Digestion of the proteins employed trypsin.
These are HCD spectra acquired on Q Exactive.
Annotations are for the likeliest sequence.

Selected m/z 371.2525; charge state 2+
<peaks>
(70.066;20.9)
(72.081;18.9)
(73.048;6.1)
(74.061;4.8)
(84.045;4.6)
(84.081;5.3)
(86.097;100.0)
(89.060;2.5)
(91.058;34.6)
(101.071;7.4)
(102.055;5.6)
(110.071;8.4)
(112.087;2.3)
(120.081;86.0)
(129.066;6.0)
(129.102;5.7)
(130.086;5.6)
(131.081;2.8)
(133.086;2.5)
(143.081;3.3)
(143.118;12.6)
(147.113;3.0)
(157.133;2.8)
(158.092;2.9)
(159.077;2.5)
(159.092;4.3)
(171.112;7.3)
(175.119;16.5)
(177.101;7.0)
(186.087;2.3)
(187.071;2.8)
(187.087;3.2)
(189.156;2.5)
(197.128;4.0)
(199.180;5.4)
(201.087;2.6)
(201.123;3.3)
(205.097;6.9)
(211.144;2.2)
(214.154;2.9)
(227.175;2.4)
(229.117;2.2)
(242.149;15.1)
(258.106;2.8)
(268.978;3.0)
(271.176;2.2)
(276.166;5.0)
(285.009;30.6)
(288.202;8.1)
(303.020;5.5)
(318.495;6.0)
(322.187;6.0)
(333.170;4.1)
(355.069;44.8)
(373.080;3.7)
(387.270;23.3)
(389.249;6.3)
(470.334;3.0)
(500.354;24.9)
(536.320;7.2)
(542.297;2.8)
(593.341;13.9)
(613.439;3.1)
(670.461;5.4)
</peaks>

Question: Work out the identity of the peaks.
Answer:
Imm-L/I 86.097
y4 500.354
y3 387.270
Imm-V 72.081
y1 175.119
b3 242.149
a2 143.118
y2 288.202
b2 171.112
y1-NH3 158.092
a3 214.154
Imm-R-NH3 112.087
y2-NH3 271.176

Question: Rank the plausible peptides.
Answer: LGALVLR (fairly high)

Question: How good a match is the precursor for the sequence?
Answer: The theoretical value, m/z 371.2527, yields a relative error of -0.6 ppm.

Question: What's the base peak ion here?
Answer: m/z 86.097 corresponds to Imm-L/I, i.e. the immonium ion of leucine or isoleucine.

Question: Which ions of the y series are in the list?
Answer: y1, y2, y3 and y4.